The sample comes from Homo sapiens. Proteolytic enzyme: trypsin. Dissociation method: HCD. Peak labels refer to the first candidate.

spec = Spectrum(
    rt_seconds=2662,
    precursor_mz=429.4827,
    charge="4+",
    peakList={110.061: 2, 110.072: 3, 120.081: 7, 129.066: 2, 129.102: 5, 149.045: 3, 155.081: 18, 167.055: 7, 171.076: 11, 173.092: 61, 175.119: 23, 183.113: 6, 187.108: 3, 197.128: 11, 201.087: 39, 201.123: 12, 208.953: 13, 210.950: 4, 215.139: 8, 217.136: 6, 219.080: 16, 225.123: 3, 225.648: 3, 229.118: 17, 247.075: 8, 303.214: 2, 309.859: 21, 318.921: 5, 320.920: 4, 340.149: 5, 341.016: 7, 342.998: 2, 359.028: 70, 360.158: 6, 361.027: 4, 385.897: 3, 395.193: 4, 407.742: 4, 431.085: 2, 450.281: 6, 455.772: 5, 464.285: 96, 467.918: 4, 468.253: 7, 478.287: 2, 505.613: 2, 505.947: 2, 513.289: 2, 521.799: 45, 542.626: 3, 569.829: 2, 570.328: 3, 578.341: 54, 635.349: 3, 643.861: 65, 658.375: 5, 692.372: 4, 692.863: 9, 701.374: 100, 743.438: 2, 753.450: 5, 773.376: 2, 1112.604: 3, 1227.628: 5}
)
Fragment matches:
mz,ion
110.072,immonium H
120.081,immonium F
173.092,a2
175.119,y1
201.087,b2
201.123,int. ID-28
219.080,int. DM-28
229.118,int. ID
247.075,int. DM
303.214,y2
309.859,y7^3
360.158,int. IDM
385.897,y9^3
407.742,y6^2
450.281,y3
455.772,y7-17^2
464.285,y7^2
467.918,y11^3
468.253,y11^3+i
478.287,int. IRAH
505.613,y12^3
505.947,y12^3+i
513.289,y8-17^2
521.799,y8^2
569.829,y9-17^2
570.328,y9-17^2+i
578.341,y9^2
635.349,y10-17^2
643.861,y10^2
658.375,y5
692.372,y11-18^2
692.863,y11-17^2
701.374,y11^2
Best hit: AEIDMLDIRAHFKR - near certain, 99%
Mods: none; Chemical formula: C75H123N23O21S; Theoretical neutral mass: 1713.8985 Da; Precursor mass error: +1.9 ppm; Intensity explained: 74%; Bond coverage: 11 of 13; From protein: Annexin A4 (ANXA4, P09525); Protein's organism: Homo sapiens; Measured neutral mass: 1713.902 Da; Order not shown by the fragments: A1-E2, A10-H11